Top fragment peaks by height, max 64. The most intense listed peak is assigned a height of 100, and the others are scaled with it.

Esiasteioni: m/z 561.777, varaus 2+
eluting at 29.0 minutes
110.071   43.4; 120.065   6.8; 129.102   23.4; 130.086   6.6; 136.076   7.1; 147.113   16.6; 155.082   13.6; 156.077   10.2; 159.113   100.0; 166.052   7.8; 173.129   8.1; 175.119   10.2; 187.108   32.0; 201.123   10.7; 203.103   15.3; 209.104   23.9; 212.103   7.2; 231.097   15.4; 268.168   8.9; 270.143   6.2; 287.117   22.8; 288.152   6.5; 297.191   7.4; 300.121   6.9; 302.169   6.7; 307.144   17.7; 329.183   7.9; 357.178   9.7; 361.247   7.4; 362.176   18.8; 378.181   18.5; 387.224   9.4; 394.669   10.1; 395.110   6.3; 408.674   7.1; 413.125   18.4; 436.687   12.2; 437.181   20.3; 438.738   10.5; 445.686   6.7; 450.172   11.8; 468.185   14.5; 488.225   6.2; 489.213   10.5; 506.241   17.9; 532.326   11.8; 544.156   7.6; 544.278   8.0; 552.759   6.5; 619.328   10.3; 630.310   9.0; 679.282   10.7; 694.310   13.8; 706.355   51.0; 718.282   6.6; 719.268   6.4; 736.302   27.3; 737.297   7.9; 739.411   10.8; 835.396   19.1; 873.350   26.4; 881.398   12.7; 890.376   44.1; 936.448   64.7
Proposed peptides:
#1 SVTESIQAC(+57.02)K, tentative
#2 SVTESLQAC(+57.02)K, tentative
Observed mass: 1121.539 Da
Fragment annotation (top candidate):
y(1)-H2O: 129.102
y(1)-NH3: 130.086
y(1): 147.113
a(2): 159.113
b(2): 187.108
b(3)-H2O: 270.143
b(3): 288.152
y(2): 307.144
internal-SIQ: 329.183
y(3): 378.181
y(4)-NH3: 489.213
y(4): 506.241
y(5): 619.328
y(6): 706.355
y(7): 835.396
y(8): 936.448

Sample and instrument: The sample comes from Danio rerio. Conditions of this sample: material: gut; genotype: wild type. Proteolytic enzyme: trypsin. Spectra were acquired by HCD fragmentation; the instrument was Orbitrap Exploris 480.